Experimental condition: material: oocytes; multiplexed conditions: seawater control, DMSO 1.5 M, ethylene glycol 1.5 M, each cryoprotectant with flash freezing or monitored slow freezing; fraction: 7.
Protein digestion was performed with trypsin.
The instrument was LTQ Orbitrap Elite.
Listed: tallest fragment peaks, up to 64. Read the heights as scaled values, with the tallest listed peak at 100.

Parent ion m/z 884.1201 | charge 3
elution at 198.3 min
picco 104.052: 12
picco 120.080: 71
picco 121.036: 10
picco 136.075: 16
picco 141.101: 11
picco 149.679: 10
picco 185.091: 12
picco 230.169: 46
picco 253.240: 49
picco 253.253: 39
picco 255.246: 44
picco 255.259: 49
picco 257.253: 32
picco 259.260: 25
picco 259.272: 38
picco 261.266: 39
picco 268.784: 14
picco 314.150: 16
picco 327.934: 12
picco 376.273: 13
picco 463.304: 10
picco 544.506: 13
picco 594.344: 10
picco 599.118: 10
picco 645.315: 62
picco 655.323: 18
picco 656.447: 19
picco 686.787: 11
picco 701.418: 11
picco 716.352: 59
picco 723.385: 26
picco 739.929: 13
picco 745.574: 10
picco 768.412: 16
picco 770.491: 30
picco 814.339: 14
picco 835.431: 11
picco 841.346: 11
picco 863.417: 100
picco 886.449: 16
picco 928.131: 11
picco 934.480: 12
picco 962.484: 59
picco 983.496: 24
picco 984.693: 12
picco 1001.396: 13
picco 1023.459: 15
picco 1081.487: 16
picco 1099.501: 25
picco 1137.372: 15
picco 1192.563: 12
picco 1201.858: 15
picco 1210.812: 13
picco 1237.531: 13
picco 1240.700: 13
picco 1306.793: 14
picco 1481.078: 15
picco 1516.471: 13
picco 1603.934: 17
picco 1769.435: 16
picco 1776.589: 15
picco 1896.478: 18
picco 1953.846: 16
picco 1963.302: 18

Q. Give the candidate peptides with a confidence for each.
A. (+229.16)-WNDAFVFTTALATPYESMK(+229.16)
Probability: 0.98
Other contenders: n/a

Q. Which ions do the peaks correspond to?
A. y_1 at 376.27; y_3 at 594.34; y_4 at 723.39; y_5 at 886.45; y_6 at 983.50; b_3 at 645.32; b_4 at 716.35; b_5 at 863.42; b_6 at 962.48; imm M at 104.05; imm F at 120.08; imm Y at 136.08; cleaved tag at 230.17

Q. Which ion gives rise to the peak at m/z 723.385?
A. At m/z 723.385: y_4, corresponding to the last 4 residues (ESMK), charge 1+.

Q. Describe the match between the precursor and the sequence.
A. The m/z calculates to 884.1258, so the error is -6.4 ppm.